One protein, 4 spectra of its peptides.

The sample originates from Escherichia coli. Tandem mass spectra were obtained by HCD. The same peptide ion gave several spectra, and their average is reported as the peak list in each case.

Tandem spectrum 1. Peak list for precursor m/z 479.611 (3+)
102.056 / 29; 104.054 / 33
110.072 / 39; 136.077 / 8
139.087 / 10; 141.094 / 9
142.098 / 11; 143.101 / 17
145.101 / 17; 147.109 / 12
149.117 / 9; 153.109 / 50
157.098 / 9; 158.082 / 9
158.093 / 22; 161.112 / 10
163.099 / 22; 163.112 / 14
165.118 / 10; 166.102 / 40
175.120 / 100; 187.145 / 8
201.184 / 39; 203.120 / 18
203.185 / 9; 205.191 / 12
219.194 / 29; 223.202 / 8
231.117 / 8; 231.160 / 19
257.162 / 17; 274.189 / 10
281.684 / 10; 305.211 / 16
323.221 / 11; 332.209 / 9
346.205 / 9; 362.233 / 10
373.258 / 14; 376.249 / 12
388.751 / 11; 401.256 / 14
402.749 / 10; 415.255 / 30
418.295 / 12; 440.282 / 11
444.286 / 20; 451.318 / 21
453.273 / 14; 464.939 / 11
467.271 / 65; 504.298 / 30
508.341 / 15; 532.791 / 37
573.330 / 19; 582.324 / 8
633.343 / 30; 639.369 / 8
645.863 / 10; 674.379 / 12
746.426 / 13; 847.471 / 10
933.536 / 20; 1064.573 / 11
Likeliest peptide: [iTRAQ8plex]-RETLEMVVR (99%)
Labelled peaks: 175.12 (y1 +R), 274.19 (y2 +V), 373.26 (y3 +V), 504.30 (y4 +M), 633.34 (y5 +E), 746.43 (y6 +L), 847.47 (y7 +T), 231.16 (b1^2 +[iTRAQ8plex]-R), 346.21 (b3^2 +ET), 402.75 (b4^2 +L), 933.54 (b5 +E), 467.27 (b5^2), 1064.57 (b6 +M), 532.79 (b6^2), 582.32 (b7^2 +V), 158.09 (y1-17), 257.16 (y2-17), 573.33 (b2-17), 674.38 (b3-17), 203.12 (MV-28 internal), 231.12 (MV internal), 102.06 (imm. E), 104.05 (imm. M), 305.21 (cleaved tag)

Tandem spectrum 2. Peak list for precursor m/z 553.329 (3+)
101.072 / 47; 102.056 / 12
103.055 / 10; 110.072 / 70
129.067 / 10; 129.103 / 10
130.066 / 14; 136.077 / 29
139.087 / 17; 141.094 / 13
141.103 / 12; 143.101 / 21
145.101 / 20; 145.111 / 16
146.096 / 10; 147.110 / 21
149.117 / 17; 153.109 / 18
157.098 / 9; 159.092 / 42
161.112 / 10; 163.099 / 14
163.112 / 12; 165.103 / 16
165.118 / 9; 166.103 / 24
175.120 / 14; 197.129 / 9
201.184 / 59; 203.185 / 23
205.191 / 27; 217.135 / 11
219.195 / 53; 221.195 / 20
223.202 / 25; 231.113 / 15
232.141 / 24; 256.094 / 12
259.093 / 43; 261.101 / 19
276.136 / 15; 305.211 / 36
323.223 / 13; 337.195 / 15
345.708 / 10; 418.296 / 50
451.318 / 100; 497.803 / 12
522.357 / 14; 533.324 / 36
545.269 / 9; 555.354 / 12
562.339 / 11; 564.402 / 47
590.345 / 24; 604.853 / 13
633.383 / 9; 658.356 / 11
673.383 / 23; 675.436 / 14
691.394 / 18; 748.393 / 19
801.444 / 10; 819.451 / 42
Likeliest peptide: [iTRAQ8plex]-LDGTQFQLK[iTRAQ8plex] (99%)
Labelled peaks: 451.32 (y1 +K[iTRAQ8plex]), 564.40 (y2 +L), 418.30 (b1 +[iTRAQ8plex]-L), 533.32 (b2 +D), 590.35 (b3 +G), 691.39 (b4 +T), 819.45 (b5 +Q), 675.44 (y3-17), 673.38 (b4-18), 801.44 (b5-18), 101.07 (imm. Q), 305.21 (cleaved tag)

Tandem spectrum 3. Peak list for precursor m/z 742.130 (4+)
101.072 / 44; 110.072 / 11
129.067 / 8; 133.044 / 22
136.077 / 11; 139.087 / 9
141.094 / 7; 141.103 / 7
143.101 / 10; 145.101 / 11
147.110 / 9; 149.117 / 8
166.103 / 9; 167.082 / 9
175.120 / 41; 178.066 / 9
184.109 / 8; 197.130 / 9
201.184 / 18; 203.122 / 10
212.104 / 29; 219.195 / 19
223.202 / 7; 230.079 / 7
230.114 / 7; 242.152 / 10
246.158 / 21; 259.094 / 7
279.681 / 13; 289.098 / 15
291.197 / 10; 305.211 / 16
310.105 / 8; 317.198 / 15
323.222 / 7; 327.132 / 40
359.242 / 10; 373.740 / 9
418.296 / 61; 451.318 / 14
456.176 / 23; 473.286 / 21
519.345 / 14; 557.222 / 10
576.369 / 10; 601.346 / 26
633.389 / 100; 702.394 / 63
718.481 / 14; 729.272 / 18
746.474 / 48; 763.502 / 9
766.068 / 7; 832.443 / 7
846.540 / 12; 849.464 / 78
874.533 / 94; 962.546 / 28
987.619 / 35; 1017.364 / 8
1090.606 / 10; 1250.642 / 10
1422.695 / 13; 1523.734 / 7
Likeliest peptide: [iTRAQ8plex]-LTGGLQLPNDETGDC[Carbamidomethyl]QLFTQNLAR (99%)
Labelled peaks: 175.12 (y1 +R), 246.16 (y2 +A), 359.24 (y3 +L), 473.29 (y4 +N), 601.35 (y5 +Q), 702.39 (y6 +T), 849.46 (y7 +F), 962.55 (y8 +L), 1090.61 (y9 +Q), 1250.64 (y10 +C[Carbamidomethyl]), 1422.70 (y12 +GD), 1523.73 (y13 +T), 418.30 (b1 +[iTRAQ8plex]-L), 519.35 (b2 +T), 576.37 (b3 +G), 633.39 (b4 +G), 746.47 (b5 +L), 874.53 (b6 +Q), 987.62 (b7 +L), 832.44 (y7-17), 718.48 (a5), 846.54 (a6), 184.11 (PN-28 internal), 212.10 (PN internal), 230.08 (ND internal), 230.11 (TQ internal), 242.15 (LQ internal), 289.10 (C[Carbamidomethyl]Q internal), 327.13 (PND internal), 456.18 (PNDE internal), 557.22 (PNDET internal), 101.07 (imm. Q), 133.04 (imm. C(cam)), 305.21 (cleaved tag)

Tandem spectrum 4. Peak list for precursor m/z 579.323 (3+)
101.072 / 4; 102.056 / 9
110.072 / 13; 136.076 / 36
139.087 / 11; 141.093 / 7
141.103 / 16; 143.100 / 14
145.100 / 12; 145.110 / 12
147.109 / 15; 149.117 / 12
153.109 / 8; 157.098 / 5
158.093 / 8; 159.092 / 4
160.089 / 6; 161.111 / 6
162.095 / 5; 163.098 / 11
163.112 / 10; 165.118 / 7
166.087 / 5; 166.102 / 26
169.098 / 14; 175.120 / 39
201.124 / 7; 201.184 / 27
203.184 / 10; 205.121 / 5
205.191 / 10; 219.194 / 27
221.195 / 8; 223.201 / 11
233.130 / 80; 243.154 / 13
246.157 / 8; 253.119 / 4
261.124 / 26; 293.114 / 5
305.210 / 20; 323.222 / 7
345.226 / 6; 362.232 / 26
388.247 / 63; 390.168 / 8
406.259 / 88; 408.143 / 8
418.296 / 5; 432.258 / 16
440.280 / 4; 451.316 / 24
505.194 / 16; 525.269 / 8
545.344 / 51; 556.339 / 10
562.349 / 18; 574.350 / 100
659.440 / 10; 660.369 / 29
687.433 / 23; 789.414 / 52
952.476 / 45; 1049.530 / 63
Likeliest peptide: [iTRAQ8plex]-TPAIPYEDLSVAR (99%)
Labelled peaks: 175.12 (y1 +R), 246.16 (y2 +A), 345.23 (y3 +V), 432.26 (y4 +S), 545.34 (y5 +L), 660.37 (y6 +D), 789.41 (y7 +E), 952.48 (y8 +Y), 1049.53 (y9 +P), 525.27 (y9^2), 406.26 (b1 +[iTRAQ8plex]-T), 574.35 (b3 +PA), 687.43 (b4 +I), 158.09 (y1-17), 556.34 (b3-18), 659.44 (a4), 141.10 (PA-28 internal), 169.10 (PA internal), 201.12 (LS internal), 233.13 (PY-28 internal), 261.12 (PY internal), 293.11 (YE internal), 390.17 (PYE internal), 408.14 (YED internal), 505.19 (PYED internal), 102.06 (imm. E), 136.08 (imm. Y), 305.21 (cleaved tag)

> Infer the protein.
D-amino acid dehydrogenase (dadA, P0A6J5).

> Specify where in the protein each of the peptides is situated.
LDGTQFQLK (79-87), LTGGLQLPNDETGDCQLFTQNLAR (186-209), RETLEMVVR (328-336), TPAIPYEDLSVAR (402-414).

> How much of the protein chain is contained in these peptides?
In residues: 55 of 432, or 13%.